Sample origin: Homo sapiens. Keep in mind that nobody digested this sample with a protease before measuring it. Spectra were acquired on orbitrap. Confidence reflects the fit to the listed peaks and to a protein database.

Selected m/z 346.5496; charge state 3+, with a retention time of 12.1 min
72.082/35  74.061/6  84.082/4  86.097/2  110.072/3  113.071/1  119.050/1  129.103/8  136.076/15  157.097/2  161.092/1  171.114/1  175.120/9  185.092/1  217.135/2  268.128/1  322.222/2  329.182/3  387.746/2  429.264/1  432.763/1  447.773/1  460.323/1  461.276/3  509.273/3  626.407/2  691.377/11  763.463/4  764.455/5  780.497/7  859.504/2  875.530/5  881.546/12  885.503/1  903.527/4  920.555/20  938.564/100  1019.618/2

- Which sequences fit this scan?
  1. VGTHIRAKR: 99%

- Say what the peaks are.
  72.082 = imm(V); 74.061 = imm(T); 84.082 = imm(K-NH3); 86.097 = imm(L/I); 110.072 = imm(H); 129.103 = a2; 157.097 = b2; 175.120 = y1; 322.222 = y5^2; 432.763 = y7-NH3^2; 461.276 = y8-NH3^2; 626.407 = y5-NH3; 763.463 = y6-NH3; 780.497 = y6; 881.546 = y7; 920.555 = y8-H2O; 938.564 = y8

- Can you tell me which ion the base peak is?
  The ion observed at m/z 938.564 is y8. It represents the last 8 residues (GTHIRAKR), charge 1+.

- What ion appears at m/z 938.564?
  The ion y8 accounts for m/z 938.564: the last 8 residues (GTHIRAKR), charge 1+.

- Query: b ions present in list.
  b2.

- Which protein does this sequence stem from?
  Large ribosomal subunit protein eL36 (RPL36, Q9Y3U8), residues 77 to 85.